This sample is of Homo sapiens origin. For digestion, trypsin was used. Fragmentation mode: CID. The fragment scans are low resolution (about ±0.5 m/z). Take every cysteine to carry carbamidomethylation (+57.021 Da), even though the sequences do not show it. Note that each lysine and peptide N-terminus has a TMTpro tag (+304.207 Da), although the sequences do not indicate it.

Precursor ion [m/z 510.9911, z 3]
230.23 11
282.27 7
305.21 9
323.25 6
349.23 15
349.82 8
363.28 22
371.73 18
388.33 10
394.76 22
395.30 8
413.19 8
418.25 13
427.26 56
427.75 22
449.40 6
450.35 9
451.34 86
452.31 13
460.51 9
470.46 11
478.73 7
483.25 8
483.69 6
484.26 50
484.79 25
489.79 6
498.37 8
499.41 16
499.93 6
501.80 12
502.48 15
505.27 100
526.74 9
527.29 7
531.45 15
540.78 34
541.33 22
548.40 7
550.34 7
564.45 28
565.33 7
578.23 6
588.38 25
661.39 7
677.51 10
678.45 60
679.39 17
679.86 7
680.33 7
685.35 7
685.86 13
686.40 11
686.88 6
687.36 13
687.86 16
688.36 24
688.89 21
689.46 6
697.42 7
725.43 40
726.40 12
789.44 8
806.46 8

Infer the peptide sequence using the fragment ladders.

From precursor m/z 510.9911 and charge 3+, the neutral mass comes to 1529.951 Da.

y ions read from the C-terminal end; the starting point is water plus a proton (19.018):
y1 451.34: +432.32 = K(+304.21)
y2 564.45: +113.11 = L/I
y3 678.45: +114.00 = N
y4 806.46: +128.01 = Q
Difference between MH+ and the last y ion: 724.50 = a gap of unknown composition

b series, N-terminal residue first, counted from a proton (1.007):
b2 531.45: +530.44 = a gap that may be E + P, or L/I + L/I, after taking off the terminal +304.21 (this step gives no order)
b3 588.38: +56.93 = G
b4 725.43: +137.05 = H

Putting the steps together: <gap 530.44>GHQNLK. This is not a full sequence. Each L may be isoleucine.

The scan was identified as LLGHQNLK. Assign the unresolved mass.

530.44 = (tmtpro)-LL (calculated 530.375)
Peptide mass: 1529.954 Da (calculated).

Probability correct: 99%
Assignments: 451.34 is y1, 564.45 is y2, 678.45 is y3, 806.46 is y4, 531.45 is b2, 588.38 is b3, 725.43 is b4, 363.28 is b4++, 427.26 is b5++, 484.26 is b6++, 540.78 is b7++, 661.39 is y3-NH3, 418.25 is b1 or b5-H2O++, 505.27 is parent-H2O+++, 452.31 is y1 M+1, 565.33 is y2 M+1, 679.39 is y3 M+1, 726.40 is b4 M+1